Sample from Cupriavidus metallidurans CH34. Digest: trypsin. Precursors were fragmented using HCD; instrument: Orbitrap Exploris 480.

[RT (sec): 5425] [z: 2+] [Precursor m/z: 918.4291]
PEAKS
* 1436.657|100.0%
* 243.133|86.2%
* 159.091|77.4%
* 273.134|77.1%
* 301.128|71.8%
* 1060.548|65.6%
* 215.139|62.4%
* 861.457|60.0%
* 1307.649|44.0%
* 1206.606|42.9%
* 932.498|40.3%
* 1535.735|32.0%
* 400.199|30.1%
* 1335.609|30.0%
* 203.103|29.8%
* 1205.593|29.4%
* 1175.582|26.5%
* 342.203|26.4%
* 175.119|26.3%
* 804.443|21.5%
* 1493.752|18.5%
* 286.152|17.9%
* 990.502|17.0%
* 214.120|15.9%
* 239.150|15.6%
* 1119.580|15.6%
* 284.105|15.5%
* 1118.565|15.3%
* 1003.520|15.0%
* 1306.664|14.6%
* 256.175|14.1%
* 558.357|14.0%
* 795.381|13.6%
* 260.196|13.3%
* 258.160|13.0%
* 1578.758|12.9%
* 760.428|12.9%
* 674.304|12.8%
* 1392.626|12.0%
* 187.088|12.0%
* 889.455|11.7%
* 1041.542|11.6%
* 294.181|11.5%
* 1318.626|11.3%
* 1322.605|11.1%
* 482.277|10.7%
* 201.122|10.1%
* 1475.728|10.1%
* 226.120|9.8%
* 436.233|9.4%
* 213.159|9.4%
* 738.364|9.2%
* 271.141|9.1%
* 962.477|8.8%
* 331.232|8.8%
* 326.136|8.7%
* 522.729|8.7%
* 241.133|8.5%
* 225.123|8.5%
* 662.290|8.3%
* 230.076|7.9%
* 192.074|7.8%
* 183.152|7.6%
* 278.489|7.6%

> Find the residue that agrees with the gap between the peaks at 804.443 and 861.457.
Observed difference: 57.014. Matching residue: glycine (G). Residue mass: 57.021.

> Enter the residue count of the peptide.
18 residues long.

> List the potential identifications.
NWVTC(+57.02)DGAAGPTGIGGFR [99%]

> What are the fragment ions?
159.091: imm. W | 175.119: y1 | 201.122: internal VT | 226.120: internal AGP | 273.134: a2 | 284.105: b2-NH3 | 301.128: b2 | 400.199: b3 | 436.233: y4 | 804.443: y8 | 861.457: y9 | 932.498: y10 | 1003.520: y11 | 1060.548: y12 | 1175.582: y13 | 1335.609: y14 | 1436.657: y15 | 1535.735: y16
Likely also present: EIVWTSGATESDNLAIK [z=2] - 243.133: b2 | 260.196: y2 | 331.232: y3 | 342.203: b3 | 558.357: y5 | 1118.565: y11